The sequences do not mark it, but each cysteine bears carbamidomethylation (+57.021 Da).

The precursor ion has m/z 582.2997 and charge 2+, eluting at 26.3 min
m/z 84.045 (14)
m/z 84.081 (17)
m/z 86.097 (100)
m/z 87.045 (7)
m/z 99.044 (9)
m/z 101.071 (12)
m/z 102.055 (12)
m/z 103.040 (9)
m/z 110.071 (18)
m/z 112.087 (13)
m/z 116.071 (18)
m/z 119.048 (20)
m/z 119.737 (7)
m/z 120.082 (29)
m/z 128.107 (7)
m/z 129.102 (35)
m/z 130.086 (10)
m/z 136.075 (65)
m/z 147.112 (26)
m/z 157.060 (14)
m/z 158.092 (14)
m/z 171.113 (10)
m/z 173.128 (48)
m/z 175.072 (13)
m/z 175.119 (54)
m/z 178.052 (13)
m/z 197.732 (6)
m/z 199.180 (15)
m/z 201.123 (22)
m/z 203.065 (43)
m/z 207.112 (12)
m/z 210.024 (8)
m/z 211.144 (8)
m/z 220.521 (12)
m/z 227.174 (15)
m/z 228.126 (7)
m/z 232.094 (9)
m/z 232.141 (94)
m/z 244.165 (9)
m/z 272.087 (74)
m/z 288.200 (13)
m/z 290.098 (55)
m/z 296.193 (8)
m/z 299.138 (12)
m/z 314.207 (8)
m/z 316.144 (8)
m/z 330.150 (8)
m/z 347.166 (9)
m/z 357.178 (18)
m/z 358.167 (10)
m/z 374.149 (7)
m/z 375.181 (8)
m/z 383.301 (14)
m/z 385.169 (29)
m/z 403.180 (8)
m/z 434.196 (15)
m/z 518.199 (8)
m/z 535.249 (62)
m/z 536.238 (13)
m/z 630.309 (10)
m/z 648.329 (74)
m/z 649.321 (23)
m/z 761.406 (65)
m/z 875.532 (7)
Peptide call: SDSILLTSDGR
Estimated probability: 0.99
Theoretical neutral mass: 1162.5830 Da
Cleavages seen: 9 of 10
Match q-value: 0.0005
Interpreted peaks: 86.097 immonium L/I; 232.141 y2; 648.329 y6; 272.087 b3-H2O; 761.406 y7; 535.249 y5; 290.098 b3; 175.119 y1; 173.128 internal-SI-CO; 203.065 b2; 385.169 b4-H2O; 201.123 internal-SI; 434.196 y4; 199.180 internal-IL-CO; 227.174 internal-IL; 158.092 y1-NH3; 112.087 immonium R-NH3; 175.072 a2; 630.309 y6-H2O; 347.166 y3; 314.207 internal-SIL; 403.180 b4

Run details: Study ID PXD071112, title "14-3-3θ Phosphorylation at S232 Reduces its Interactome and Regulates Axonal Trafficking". organism=Mus musculus. Recorded for this sample: material: cerebral cortex; genotype: 14-3-3θ S232A knock-in; sex: male; time: 3 months of age; extract: anti-14-3-3θ immunoprecipitation. Enzymatic digestion was performed using trypsin. The spectra come from LTQ Orbitrap Velos, and fragmentation was by HCD.